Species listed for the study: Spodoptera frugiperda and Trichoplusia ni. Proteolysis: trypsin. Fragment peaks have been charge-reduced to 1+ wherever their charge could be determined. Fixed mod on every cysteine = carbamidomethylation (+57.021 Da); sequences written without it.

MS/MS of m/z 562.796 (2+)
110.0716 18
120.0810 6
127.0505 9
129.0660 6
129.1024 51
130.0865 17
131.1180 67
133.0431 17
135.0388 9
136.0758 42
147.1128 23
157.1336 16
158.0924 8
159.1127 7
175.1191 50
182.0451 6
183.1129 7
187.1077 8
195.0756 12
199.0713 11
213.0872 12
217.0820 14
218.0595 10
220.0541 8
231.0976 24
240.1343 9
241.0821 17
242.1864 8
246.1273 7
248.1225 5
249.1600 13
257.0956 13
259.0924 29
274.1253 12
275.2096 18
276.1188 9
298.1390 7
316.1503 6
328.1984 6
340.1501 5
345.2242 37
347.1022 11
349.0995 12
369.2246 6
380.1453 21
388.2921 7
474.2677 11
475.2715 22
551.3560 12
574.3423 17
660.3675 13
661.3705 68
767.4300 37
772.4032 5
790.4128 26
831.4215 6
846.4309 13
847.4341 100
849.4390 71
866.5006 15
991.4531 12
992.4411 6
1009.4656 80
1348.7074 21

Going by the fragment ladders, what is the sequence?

The 2+ precursor at m/z 562.796 corresponds to a neutral mass of 1123.577 Da.

The y ladder begins at 19.018 (water plus a proton) and is read from the C-terminus:
y1 147.1128: +128.0950 = K
y2 275.2096: +128.0968 = K
y3 388.2921: +113.0825 = L/I
y4 551.3560: +163.0639 = Y
y6 767.4300: +216.0740 = a gap consistent with D + T, or E + S
y7 866.5006: +99.0706 = V
Subtracting the last y ion from MH+: 258.08 = maybe E + E

The steps fix {258.08}V{216.0740}YLKK, where a mass stands for residues that they leave open. I and L are not distinguished.

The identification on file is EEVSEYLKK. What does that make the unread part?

258.08: EE, 258.085 by calculation
216.0740: SE, 216.075 by calculation
Calculated mass 1123.576 Da; observed 1123.577 Da.

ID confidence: very strong
Peak annotations: 129.1024 (y1-H2O), 136.0758 (imm. Y), 767.4300 (y6), 259.0924 (b2), 231.0976 (a2), 147.1128 (y1), 275.2096 (y2), 130.0865 (y1-NH3), 241.0821 (b2-H2O), 866.5006 (y7), 551.3560 (y4), 388.2921 (y3), 340.1501 (b3-H2O)